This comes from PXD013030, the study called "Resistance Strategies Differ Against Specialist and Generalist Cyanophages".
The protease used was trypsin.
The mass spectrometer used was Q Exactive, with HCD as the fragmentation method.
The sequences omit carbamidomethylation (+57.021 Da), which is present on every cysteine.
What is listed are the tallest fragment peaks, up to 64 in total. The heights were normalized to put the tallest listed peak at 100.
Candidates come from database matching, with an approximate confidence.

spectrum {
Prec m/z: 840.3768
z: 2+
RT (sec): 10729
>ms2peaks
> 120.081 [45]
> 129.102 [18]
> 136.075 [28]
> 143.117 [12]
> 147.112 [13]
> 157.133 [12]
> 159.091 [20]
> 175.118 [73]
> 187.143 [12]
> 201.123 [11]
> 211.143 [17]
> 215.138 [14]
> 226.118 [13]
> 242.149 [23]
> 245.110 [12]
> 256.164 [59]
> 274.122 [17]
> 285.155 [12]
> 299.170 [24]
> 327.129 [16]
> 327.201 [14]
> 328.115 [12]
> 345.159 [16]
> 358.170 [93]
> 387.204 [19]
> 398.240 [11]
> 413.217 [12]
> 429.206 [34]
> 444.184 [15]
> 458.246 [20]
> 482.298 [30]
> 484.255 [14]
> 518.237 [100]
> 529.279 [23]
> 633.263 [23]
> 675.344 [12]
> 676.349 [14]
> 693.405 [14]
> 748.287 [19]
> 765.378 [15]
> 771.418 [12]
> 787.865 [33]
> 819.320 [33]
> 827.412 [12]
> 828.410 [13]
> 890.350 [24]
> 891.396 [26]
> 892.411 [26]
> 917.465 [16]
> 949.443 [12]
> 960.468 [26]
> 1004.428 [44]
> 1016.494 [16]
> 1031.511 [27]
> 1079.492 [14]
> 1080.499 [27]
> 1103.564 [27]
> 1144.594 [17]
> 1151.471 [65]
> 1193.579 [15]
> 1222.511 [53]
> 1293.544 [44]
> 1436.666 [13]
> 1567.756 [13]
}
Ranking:
1. AALMAAFNAADDPMDR (99%)
Monoisotopic mass: 1678.7443 Da; Order taken from the database: A1-L3, N8-A9, P13-D15
Marked peaks:
m/z 120.081: Imm-F
m/z 175.118: y1
m/z 256.164: b3
m/z 274.122: MAA internal
m/z 328.115: DDP internal
m/z 387.204: b4
m/z 458.246: b5
m/z 518.237: y4
m/z 529.279: b6
m/z 633.263: y5
m/z 676.349: b7
m/z 748.287: y6
m/z 819.320: y7
m/z 1151.471: y10
m/z 1222.511: y11
m/z 1293.544: y12